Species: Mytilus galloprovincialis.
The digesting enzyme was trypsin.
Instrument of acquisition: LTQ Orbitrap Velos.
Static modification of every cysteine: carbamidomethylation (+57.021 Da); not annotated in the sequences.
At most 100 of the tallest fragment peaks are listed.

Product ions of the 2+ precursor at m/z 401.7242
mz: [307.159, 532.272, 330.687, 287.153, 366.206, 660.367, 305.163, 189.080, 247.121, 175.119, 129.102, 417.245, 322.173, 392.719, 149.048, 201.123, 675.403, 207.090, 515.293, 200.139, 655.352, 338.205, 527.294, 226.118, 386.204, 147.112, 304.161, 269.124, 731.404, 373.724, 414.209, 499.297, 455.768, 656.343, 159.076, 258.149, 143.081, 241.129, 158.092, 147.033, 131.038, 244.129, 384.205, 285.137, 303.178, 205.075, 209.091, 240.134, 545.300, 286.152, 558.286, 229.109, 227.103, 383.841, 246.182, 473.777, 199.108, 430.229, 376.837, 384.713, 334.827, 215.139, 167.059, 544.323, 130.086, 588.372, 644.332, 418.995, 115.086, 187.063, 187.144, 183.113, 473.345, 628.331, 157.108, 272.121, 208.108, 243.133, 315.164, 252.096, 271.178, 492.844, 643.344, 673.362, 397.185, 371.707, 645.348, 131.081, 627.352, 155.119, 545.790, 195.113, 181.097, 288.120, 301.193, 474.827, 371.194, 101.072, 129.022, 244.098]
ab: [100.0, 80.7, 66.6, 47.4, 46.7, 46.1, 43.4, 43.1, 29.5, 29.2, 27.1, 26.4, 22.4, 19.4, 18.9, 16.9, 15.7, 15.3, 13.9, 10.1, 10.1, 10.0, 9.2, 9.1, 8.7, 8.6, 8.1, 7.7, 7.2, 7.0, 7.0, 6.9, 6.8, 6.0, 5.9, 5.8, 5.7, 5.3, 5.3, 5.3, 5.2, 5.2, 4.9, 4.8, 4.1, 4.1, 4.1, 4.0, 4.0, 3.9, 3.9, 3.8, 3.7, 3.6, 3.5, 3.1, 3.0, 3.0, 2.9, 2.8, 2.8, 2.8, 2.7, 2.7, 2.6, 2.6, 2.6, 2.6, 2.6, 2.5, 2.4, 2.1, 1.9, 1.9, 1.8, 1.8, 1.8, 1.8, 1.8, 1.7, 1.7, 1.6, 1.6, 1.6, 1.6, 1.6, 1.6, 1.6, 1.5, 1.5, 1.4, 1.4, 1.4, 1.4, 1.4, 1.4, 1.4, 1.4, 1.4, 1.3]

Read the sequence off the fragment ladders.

The precursor ion (m/z 401.7242, charge 2+) has a neutral mass of 801.434 Da.

Stepping through the y ions from the C-terminus, beginning from water plus a proton (19.018):
y1 175.119: +156.101 = R
y2 304.161: +129.042 = E
y3 417.245: +113.084 = L/I
y4 532.272: +115.027 = D
y5 660.367: +128.095 = K
y6 731.404: +71.037 = A
Intact peptide (MH+) less the final y ion: 71.04 = A

b ladder from the N-terminus, baseline proton = 1.007:
b2 143.081: +142.074 = possibly A + A
b3 271.178: +128.097 = K
b4 386.204: +115.026 = D
b6 628.331: +242.127 = a gap (could be E + L/I, or K + N, in either order)
The last b ion falls 156.10 short of MH+ minus water, which corresponds to R

Calculated mass 801.434 Da; matched peptide AAKDIER. These steps cannot tell L from I.

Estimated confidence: 99%
Ions assigned: a2 at 115.086, b2 at 143.081, y1-H2O at 157.108, y1-NH3 at 158.092, y1 at 175.119, b3 at 271.178, y2-H2O at 286.152, y2 at 304.161, int AKD at 315.164, y5-NH3^2 at 322.173, y5^2 at 330.687, y6^2 at 366.206, b4 at 386.204, prec-H2O^2 at 392.719, y3 at 417.245, y4 at 532.272, b6 at 628.331, y5-NH3 at 643.344, y5 at 660.367, y6 at 731.404